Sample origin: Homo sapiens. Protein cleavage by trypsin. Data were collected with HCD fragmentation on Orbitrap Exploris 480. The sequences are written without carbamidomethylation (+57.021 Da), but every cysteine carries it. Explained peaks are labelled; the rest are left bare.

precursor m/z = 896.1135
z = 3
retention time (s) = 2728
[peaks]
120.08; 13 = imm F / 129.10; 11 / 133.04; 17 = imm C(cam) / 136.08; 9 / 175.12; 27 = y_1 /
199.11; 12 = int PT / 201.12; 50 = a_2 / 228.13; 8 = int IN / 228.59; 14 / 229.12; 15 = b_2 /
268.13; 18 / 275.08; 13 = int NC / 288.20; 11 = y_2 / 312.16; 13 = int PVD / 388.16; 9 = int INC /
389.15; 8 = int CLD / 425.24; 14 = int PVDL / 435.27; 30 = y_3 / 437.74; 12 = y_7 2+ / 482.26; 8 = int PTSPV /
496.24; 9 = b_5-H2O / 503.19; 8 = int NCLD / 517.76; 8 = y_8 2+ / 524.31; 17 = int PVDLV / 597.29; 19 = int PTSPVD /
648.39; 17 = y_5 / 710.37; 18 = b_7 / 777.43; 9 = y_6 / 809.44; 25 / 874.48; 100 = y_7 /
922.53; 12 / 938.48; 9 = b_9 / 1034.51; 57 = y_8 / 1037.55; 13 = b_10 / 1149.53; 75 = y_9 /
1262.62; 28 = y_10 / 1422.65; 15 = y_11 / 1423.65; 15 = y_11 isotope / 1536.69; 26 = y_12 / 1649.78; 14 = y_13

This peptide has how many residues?
23 residues.

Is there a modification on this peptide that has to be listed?
Modifications to report: none.

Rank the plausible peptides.
DLPTSPVDLVINCLDCPENVFLR, firm

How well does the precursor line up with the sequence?
With a calculated m/z of 896.1120, the error comes to +1.7 ppm.